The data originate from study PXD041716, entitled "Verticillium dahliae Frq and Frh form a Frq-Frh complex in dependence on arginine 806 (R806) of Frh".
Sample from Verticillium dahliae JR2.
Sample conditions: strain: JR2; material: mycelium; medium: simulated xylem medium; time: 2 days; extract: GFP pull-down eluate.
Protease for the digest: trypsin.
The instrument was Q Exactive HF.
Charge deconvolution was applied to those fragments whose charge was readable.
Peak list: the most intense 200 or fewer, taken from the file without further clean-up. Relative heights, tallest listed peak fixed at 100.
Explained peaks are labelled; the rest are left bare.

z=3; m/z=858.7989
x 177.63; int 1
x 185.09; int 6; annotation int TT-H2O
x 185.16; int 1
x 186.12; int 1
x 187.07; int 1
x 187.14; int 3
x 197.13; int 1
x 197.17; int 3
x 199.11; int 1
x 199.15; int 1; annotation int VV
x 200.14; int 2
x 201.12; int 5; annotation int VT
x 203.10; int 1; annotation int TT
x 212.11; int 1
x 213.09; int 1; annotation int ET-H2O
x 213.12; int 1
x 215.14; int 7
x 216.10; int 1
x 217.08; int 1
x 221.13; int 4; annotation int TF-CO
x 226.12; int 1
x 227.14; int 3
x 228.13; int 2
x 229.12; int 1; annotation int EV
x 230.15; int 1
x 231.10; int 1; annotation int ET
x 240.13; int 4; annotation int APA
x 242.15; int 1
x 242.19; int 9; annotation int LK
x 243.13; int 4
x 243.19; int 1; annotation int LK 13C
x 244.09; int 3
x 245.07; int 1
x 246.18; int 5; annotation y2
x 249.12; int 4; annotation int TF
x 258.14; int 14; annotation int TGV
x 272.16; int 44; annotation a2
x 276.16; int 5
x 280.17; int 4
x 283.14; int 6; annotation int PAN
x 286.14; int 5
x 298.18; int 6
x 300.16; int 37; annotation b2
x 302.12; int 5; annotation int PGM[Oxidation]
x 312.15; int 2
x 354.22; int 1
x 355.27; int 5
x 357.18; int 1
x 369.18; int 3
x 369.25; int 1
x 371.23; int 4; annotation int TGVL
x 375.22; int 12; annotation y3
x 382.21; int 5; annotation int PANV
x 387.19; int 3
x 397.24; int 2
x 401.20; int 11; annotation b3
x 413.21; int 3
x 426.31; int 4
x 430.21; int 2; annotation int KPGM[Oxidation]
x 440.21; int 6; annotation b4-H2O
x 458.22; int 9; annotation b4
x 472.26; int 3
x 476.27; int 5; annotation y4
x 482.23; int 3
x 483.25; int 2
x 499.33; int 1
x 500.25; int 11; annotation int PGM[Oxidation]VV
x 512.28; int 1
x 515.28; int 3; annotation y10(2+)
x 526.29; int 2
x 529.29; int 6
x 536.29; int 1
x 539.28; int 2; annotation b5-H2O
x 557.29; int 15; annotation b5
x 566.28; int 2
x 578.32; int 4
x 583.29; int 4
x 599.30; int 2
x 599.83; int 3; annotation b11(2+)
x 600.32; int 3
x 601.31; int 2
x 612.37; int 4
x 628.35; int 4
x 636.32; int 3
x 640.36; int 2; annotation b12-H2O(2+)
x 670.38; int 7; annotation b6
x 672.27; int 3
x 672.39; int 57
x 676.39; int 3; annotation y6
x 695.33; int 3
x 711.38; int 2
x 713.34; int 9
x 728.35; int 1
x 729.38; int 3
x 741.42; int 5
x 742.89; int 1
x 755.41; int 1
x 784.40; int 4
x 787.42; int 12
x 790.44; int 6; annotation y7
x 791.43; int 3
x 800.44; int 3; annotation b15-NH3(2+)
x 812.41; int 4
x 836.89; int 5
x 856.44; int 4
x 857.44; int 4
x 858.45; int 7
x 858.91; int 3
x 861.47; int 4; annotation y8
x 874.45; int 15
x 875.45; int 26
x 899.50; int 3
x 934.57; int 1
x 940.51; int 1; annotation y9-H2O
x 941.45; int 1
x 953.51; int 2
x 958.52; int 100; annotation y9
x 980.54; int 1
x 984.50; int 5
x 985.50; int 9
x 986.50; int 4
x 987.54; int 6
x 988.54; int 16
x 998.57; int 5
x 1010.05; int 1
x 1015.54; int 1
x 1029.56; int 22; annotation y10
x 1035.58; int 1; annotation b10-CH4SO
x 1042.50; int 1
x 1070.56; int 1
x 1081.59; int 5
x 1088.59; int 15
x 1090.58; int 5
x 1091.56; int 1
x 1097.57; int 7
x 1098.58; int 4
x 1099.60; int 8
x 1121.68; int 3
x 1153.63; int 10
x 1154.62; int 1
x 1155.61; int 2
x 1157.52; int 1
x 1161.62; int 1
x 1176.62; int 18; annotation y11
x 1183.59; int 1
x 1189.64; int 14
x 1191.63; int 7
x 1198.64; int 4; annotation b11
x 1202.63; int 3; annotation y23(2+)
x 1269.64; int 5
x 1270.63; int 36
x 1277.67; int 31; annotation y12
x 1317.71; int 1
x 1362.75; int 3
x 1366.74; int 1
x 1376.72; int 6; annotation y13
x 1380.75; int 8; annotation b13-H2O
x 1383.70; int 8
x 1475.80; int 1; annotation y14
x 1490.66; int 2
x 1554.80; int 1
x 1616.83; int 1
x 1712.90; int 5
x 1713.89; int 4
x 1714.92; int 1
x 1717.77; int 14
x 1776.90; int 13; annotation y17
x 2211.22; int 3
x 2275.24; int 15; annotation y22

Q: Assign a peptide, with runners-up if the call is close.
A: [Carbamidomethyl]-IETGVLKPGM[Oxidation]VVTFAPANVTTEVK
Certainty: 85%

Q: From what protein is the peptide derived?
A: Elongation factor 1-alpha (BJF96_g9814, A0AA44WCG4), residues 280 to 303; number of other genes with the same peptide: 2.

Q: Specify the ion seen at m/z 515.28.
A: The peak at m/z 515.28 is assigned to y10(2+), which represents the last 10 residues (APANVTTEVK), charge 2+.